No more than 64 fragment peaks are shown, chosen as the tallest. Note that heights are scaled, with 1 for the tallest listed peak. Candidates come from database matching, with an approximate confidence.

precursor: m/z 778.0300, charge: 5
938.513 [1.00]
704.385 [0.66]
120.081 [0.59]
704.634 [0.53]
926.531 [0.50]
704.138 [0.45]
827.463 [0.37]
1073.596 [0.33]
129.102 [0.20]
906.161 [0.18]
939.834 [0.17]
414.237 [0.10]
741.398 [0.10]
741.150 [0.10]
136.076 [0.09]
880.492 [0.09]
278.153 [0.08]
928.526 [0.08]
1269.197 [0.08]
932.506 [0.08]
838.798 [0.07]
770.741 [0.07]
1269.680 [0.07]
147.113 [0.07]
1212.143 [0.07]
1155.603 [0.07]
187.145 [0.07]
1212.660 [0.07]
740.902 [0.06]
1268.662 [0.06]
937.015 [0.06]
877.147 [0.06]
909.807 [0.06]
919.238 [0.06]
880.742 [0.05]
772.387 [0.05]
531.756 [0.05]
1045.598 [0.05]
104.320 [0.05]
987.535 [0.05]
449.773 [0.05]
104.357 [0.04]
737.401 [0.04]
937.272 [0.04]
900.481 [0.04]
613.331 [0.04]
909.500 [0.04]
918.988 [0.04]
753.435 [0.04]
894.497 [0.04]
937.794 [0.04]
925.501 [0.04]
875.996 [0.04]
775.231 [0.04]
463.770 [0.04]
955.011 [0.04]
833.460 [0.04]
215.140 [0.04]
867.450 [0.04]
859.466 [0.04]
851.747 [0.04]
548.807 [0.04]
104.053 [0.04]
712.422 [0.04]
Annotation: 104.053 -> M immonium; 120.081 -> F immonium; 129.102 -> y(1)-H2O+; 147.113 -> y(1)+; 187.145 -> a(2)+; 215.140 -> b(2)+; 278.153 -> y(2)+; 414.237 -> b(7)++; 463.770 -> b(8)++; 753.435 -> y(21)+++; 827.463 -> b(7)+; 838.798 -> y(23)+++; 877.147 -> y(24)+++; 906.161 -> y(25)+++; 909.500 -> b(8)-NH3+; 926.531 -> b(8)+; 938.513 -> y(26)+++; 987.535 -> y(27)+++; 1073.596 -> b(9)+
Hits:
* TIDRIIDVFPSDQQSQVRTMLAGSLRGVVAQLLMK	tentative, 45%
* TIDRIIDVFPSDQQSQVRTMLAGSIRGVVAQLLMK	tentative, 45%
The sequence fits with Ile and with Leu.

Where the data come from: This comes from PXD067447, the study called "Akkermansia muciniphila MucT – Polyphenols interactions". Sample organism: Akkermansia muciniphila ATCC BAA-835. Conditions of this sample: strain: MucT (ATCC BAA-835); material: cells; medium: basal medium; treatment: vehicle control; time: 12 h. The proteins were cleaved with trypsin. Instrument = Orbitrap Exploris 480; fragmentation = HCD.